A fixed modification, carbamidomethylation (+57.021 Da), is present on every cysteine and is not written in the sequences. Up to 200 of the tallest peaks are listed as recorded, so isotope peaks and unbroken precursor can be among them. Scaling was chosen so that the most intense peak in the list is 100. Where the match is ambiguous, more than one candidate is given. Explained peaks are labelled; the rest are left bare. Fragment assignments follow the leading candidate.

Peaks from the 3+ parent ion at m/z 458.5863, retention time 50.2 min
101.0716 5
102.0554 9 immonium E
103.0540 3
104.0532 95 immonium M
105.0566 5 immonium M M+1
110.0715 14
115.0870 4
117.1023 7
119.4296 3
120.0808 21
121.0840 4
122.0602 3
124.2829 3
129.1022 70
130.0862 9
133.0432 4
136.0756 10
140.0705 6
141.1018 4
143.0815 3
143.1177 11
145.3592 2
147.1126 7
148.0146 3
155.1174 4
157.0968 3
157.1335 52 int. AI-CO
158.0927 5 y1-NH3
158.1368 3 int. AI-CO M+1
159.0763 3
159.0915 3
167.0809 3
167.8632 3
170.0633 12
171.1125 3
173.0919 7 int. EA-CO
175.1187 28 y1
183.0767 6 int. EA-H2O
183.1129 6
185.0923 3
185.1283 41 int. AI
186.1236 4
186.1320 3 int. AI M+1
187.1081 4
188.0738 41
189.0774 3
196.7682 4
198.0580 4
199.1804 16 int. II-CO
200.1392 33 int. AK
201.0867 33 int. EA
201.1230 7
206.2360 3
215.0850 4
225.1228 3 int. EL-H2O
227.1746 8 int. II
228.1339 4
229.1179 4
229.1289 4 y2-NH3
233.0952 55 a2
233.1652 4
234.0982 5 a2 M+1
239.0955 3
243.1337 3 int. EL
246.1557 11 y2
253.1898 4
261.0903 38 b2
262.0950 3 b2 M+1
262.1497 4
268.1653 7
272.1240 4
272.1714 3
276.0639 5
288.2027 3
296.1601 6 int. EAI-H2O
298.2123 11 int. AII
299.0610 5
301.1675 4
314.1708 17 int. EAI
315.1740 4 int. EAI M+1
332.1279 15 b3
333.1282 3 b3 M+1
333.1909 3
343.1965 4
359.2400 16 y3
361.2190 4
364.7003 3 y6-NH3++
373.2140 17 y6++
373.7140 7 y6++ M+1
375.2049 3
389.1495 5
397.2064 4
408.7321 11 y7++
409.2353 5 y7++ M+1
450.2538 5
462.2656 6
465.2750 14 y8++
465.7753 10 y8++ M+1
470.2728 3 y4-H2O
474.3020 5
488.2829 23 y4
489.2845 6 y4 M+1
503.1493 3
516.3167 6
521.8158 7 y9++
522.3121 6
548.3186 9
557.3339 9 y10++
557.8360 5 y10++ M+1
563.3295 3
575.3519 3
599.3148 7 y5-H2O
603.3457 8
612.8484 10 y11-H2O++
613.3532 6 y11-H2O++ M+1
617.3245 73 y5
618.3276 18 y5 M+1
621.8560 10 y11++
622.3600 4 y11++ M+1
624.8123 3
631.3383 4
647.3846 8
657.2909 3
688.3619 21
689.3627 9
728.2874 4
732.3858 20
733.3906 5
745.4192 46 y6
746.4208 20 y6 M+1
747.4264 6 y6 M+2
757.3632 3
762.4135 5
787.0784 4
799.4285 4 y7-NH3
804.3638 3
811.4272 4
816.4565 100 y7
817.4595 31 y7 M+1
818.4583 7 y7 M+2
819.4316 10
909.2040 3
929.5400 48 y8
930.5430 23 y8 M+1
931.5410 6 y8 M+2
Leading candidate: MEAIIAKEELAR
Conf.: 0.99
Mods: none
Formula: C59H104N16O19S
Theoretical neutral mass: 1372.7384 Da
Mass error: -1.0 ppm
Intensity explained: 66%
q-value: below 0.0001
Observed mass: 1372.737 Da

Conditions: This sample is of Dicentrarchus labrax origin. Recorded for this sample: material: liver; time: 85 days of feeding. Digested with trypsin. For these measurements the instrument was Q Exactive.